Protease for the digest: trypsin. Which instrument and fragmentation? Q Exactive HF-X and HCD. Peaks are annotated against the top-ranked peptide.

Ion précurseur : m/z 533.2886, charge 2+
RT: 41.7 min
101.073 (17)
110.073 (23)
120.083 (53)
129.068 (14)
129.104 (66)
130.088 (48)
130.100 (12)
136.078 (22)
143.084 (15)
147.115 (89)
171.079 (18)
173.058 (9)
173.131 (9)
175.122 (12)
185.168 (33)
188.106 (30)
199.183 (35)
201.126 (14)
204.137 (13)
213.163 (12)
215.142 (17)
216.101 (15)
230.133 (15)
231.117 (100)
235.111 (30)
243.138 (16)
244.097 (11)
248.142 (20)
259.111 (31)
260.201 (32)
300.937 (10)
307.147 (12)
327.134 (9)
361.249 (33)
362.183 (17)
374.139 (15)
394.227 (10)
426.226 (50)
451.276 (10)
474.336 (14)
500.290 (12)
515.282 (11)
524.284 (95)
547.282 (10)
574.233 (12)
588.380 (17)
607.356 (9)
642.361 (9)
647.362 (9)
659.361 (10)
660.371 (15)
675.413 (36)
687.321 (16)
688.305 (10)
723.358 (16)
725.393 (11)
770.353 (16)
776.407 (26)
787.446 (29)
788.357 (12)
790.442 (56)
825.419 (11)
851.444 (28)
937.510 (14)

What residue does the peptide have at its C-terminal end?
Lysine, symbol K.

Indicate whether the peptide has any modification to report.
No modification to report.

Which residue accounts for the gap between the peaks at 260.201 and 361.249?
The peaks are 101.048 apart, matching threonine (T) with residue mass 101.048.

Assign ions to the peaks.
  147.115 y1+ +K
  260.201 y2+ +I
  361.249 y3+ +T
  474.336 y4+ +L
  588.380 y5+ +N
  675.413 y6+ +S
  790.442 y7+ +D
  937.510 y8+ +F
  129.104 y1-H2O+
  130.088 y1-NH3+
  259.111 b2-NH3+
  374.139 b3-NH3+
  574.233 b5-H2O+
  687.321 b6-H2O+
  688.305 b6-NH3+
  101.073 a1+
  248.142 a2+
  524.284 p-H2O++
  215.142 int. LT
  120.083 F immonium

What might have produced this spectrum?
1) QFDSNLTIK (very strong, 99%)

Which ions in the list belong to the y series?
y1, y2, y3, y4, y5, y6, y7 and y8.

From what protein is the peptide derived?
Large ribosomal subunit protein uL6 (rplF, A0A1D2LJB4, Brochothrix thermosphacta), residues 37 to 45.

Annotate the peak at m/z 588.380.
m/z 588.380 is labelled y5+, which refers to the last 5 residues (NLTIK), charge 1+.

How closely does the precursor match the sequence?
Calc. m/z 533.2824, error +11.6 ppm.